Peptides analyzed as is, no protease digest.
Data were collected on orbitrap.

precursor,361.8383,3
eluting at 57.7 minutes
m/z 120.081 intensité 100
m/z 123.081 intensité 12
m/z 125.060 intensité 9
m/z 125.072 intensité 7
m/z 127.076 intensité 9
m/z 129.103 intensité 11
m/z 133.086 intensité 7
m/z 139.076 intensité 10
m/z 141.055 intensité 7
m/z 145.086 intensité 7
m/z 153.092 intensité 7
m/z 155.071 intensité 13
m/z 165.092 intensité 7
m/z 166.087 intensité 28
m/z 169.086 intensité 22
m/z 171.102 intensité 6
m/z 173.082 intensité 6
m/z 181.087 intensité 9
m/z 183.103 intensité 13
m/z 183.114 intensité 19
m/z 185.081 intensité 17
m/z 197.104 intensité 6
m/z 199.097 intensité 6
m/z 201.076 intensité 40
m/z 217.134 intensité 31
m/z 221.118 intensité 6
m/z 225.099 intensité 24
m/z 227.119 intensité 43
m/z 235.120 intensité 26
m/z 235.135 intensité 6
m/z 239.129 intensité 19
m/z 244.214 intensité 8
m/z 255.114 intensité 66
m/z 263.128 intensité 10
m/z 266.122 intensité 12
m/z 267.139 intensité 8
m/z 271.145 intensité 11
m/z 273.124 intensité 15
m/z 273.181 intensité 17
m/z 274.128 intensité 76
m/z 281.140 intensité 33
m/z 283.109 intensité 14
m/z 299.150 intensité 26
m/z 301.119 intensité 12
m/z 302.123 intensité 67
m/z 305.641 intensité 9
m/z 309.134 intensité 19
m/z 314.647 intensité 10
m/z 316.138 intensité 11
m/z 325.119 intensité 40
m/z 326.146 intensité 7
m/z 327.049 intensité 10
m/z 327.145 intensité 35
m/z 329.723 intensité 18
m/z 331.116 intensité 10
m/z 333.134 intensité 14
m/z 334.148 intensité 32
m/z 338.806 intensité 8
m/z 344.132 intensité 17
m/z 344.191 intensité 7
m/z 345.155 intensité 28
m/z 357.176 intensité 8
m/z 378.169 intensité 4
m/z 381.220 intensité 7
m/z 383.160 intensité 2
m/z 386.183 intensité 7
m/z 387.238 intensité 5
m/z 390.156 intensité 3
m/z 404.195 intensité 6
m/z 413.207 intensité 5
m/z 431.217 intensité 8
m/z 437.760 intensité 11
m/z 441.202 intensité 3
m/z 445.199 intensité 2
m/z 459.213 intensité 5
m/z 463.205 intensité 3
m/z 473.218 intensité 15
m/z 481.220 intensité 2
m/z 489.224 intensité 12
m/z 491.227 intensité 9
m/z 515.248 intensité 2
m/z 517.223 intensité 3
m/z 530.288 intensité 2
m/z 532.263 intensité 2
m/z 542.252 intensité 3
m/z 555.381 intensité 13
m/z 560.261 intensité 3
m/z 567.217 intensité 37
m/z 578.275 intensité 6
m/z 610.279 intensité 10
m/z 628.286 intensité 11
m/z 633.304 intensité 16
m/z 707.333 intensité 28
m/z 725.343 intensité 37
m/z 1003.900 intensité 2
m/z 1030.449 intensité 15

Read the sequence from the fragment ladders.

The precursor at m/z 361.8383 with charge 3+ has a neutral mass of 1082.493 Da.

y series, C-terminal residue first, counted from water plus a proton (19.018):
y1 166.087: +147.069 = F
y2 267.139: +101.052 = T
y3 404.195: +137.056 = H
y4 491.227: +87.032 = S
y5 628.286: +137.059 = H
y6 725.343: +97.057 = P
MH+ - last y ion: 358.16 = a gap (residues unknown)

Result: <358.16>PHSHTF, incomplete where a mass is shown.

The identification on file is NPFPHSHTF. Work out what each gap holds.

NPF accounts for the 358.16 gap (calc. 358.164).
Its calculated mass is 1082.493 Da, and the precursor gives 1082.493.

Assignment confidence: firm
Annotated peaks: 120.081 = F immonium, 166.087 = y1, 267.139 = y2, 305.641 = y5-18^2+, 314.647 = y5^2+, 386.183 = y3-18, 404.195 = y3, 473.218 = y4-18, 491.227 = y4, 610.279 = y5-18, 628.286 = y5, 707.333 = y6-18, 725.343 = y6